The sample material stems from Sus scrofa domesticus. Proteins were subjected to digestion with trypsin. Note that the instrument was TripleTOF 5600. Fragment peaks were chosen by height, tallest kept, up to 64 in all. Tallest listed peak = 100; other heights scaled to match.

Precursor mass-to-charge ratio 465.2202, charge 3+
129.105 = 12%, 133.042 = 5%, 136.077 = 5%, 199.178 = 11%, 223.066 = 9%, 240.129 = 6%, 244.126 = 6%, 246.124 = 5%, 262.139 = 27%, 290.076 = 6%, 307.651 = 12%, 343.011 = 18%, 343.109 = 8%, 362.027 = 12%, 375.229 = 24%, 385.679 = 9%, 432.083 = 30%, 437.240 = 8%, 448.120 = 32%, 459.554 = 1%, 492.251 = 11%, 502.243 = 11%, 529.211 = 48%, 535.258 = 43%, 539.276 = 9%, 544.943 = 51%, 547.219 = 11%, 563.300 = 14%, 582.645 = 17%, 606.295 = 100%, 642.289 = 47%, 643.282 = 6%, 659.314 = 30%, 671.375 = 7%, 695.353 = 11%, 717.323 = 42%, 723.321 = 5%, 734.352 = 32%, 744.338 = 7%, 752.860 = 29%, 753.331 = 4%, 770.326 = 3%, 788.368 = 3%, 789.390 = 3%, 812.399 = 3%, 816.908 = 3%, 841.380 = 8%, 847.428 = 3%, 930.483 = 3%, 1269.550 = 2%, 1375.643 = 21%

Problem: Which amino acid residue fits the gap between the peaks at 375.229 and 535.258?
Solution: Spacing 160.029 -> cysteine (C) with carbamidomethylation, residue mass 160.031.

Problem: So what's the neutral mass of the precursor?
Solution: The calculation (m/z − 1.00728) × 3 returns 1392.639 Da.

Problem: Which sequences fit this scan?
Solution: EKEC[Carbamidomethyl]LQAC[Carbamidomethyl]LDK
Probability correct: 0.99

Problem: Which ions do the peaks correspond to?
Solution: y2 (262.139) | y3 (375.229) | y4 (535.258) | y5 (606.295) | y6 (734.352) | y7 (847.428) | b4 (547.219) | b6 (788.368) | y2-H2O (244.126) | y6-NH3 (717.323) | b4-H2O (529.211) | b5-H2O (642.289) | b5-NH3 (643.282) | b6-H2O^2 (385.679) | b7-H2O (841.380) | immonium C(cam) (133.042)

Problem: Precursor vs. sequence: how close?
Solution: The calculated value is m/z 465.2199, and the resulting error is +0.7 ppm.